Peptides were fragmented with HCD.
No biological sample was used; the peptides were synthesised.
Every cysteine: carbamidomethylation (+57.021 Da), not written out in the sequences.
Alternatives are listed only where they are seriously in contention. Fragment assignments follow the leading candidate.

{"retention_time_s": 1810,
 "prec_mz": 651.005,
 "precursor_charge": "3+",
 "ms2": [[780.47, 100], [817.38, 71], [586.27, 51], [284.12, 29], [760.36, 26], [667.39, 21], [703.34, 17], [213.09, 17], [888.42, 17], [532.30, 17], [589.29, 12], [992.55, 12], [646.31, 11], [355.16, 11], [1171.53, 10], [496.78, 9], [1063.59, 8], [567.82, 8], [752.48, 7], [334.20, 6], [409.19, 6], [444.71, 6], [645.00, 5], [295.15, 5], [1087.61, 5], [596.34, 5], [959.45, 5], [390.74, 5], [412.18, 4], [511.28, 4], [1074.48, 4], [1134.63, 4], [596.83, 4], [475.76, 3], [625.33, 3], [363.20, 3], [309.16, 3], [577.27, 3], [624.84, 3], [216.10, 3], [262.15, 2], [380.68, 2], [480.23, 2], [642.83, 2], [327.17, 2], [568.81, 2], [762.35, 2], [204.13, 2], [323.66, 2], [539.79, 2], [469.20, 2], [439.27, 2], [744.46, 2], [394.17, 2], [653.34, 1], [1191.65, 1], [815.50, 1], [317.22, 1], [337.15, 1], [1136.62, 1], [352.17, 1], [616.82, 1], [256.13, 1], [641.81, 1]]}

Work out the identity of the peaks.
780.47 [b7]; 817.38 [y9]; 586.27 [y13++]; 284.12 [internal PDA]; 760.36 [y8]; 667.39 [b6]; 703.34 [y7]; 213.09 [internal PD]; 888.42 [y10]; 532.30 [b10++]; 589.29 [y5]; 992.55 [b9]; 646.31 [y6]; 355.16 [internal PDAA]; 1171.53 [y13]; 496.78 [b9++]; 1063.59 [b10]; 567.82 [b11++]; 752.48 [a7]; 334.20 [b6++]; 409.19 [y9++]; 444.71 [y10++]; 645.00 [parent-H2O+++]; 295.15 [y5++]; 959.45 [y11]; 390.74 [b7++]; 412.18 [internal PDAAG]; 1074.48 [y12]; 1134.63 [b11]; 363.20 [y3]; 309.16 [internal PQT-H2O]; 577.27 [y13-H2O++]; 624.84 [b13++]; 262.15 [y2]; 380.68 [y8++]; 480.23 [y11++]; 327.17 [internal PQT]; 323.66 [y6++]; 469.20 [internal PDAAGG]; 439.27 [b8++]; 653.34 [b14++]; 1191.65 [b12]; 352.17 [y7++]

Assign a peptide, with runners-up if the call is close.
RPQTLAIPDAAGGGGPETSR
Certainty: 0.99

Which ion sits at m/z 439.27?
The peak at m/z 439.27 is b8++: the first 8 residues (RPQTLAIP), charge 2+.

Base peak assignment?
m/z 780.47: b7, the first 7 residues (RPQTLAI), charge 1+.